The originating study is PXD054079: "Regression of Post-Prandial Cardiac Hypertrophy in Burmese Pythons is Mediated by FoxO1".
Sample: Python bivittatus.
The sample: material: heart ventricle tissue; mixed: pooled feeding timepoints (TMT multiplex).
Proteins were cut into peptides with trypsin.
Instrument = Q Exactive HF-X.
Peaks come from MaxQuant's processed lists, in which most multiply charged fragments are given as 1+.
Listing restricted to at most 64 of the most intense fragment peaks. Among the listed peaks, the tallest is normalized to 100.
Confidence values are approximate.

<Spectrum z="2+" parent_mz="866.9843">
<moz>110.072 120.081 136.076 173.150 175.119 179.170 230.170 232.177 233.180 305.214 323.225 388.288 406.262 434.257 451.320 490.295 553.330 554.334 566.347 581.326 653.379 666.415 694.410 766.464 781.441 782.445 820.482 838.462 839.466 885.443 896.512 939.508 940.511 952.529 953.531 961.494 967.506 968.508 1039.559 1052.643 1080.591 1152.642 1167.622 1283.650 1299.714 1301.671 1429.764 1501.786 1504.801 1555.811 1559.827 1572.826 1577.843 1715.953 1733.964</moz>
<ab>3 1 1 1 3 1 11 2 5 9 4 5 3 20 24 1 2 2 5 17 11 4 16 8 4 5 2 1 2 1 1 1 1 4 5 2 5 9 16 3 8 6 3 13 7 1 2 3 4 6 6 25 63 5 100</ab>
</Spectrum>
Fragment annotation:
* 120.08 = immonium F
* 305.21 = intact tag
* 406.26 = a1
* 434.26 = b1
* 451.32 = y1
* 553.33 = a2
* 566.35 = y2
* 581.33 = b2
* 653.38 = y3
* 666.42 = a3
* 694.41 = b3
* 766.46 = y4
* 781.44 = b4
* 838.46 = b5
* 939.51 = a6
* 952.53 = y6
* 967.51 = b6
* 1039.56 = y7
* 1080.59 = b7
* 1152.64 = y8
* 1167.62 = b8
* 1299.71 = y9
Peptide: (+304.21)-EFISGELSDK(+304.21), probability 99%
Modified residues: a TMTpro tag on the N-terminus and a TMTpro tag on K10
Theoretical neutral mass: 1731.9540 Da
Precursor mass error: +0.0 ppm
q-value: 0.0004